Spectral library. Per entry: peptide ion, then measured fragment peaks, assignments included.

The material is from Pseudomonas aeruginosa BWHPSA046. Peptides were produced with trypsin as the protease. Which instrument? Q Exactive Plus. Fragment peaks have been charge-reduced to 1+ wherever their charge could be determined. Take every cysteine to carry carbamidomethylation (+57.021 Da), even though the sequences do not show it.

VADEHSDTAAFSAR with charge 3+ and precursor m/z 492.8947
110.072(858) [imm. H]
120.081(688) [imm. F]
127.087(274)
129.102(221)
136.076(182)
143.118(554) [a2]
145.097(175)
158.092(126) [y1-NH3]
159.077(148) [int SA]
171.113(230) [b2]
175.119(848) [y1]
240.633(152) [y4++]
246.156(295) [y2]
246.182(328)
267.109(384) [int EH]
333.188(729) [y3]
380.194(184)
382.136(127) [int DEH]
419.995(112)
420.992(229)
421.993(752)
425.179(116)
480.256(1000) [y4]
516.306(115)
523.248(153)
551.294(926) [y5]
580.290(191)
622.331(300) [y6]
632.299(594)
651.323(155)
717.314(168)
723.382(173) [y7]
827.323(116)
838.404(396) [y8]
855.344(125) [b8]
925.437(821) [y9]
1062.495(733) [y10]
1188.480(143)
1377.603(629) [y13]
1454.036(111)
P(correct): 0.99

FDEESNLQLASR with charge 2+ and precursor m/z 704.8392
97.825(150)
110.072(198)
117.158(71)
120.081(613) [imm. F]
129.103(128)
130.065(205)
136.076(450)
141.102(89)
159.091(214)
169.134(74)
171.113(83)
175.120(357) [y1]
217.097(158)
235.108(187) [a2]
235.144(263)
235.576(77)
242.111(81)
246.156(179)
262.152(144) [y2]
263.103(372) [b2]
288.659(73)
300.024(75)
333.188(164) [y3]
335.622(74)
344.160(80)
446.272(256) [y4]
541.812(93)
551.804(166)
560.279(1000)
573.307(206)
574.327(336) [y5]
652.949(88)
659.345(492)
687.411(96) [y6]
801.453(237) [y7]
822.397(117)
888.494(572) [y8]
1017.534(200) [y9]
1146.573(186) [y10]
1261.599(157) [y11]
P(correct): 0.99